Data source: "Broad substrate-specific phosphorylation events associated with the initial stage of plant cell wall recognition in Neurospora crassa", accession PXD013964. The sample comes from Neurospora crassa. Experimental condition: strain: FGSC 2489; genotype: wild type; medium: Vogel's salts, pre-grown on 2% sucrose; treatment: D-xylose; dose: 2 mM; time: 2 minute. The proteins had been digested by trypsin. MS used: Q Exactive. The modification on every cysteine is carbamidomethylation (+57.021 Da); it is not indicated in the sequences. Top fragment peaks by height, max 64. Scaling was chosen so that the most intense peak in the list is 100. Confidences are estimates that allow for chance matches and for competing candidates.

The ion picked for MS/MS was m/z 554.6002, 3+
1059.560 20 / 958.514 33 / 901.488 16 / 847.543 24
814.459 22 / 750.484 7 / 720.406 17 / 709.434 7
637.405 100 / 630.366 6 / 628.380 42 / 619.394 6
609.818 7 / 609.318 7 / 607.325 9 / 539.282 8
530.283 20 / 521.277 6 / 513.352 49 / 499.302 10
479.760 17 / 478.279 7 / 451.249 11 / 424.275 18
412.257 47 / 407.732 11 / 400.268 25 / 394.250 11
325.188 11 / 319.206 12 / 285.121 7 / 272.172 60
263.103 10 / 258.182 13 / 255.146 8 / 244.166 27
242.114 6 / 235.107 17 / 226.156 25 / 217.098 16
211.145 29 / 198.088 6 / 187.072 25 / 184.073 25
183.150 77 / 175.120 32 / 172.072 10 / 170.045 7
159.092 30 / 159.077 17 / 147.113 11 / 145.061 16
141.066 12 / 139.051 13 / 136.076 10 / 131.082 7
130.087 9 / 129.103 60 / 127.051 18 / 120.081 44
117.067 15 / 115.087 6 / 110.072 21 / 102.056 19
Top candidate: GSGENGTTGSWDLKPR
Chance of being right: 99%
PTMs: none | Molecular formula: C69H108N22O26 | Calculated monoisotopic mass: 1660.7805 Da | Matched intensity: 39% | From protein: Trehalose-phosphatase (NCU05041, Q7RX47) | Location: 159-174 | Order not fixed by the main ion series: G1-S2, G3-N5, G6-T7
Explained peaks:
  175.120 y1
  272.172 y2
  400.268 y3
  513.352 y4
  628.380 y5
  814.459 y6
  407.732 y6^2
  901.488 y7
  451.249 y7^2
  958.514 y8
  479.760 y8^2
  1059.560 y9
  530.283 y9^2
  609.318 y11^2
  145.061 b2
  255.146 y2-NH3
  521.277 y9-H2O^2
  127.051 b2-H2O
  184.073 b3-H2O
  117.067 a2
  102.056 immonium E
  159.092 immonium W
  609.818 y11^2 M+1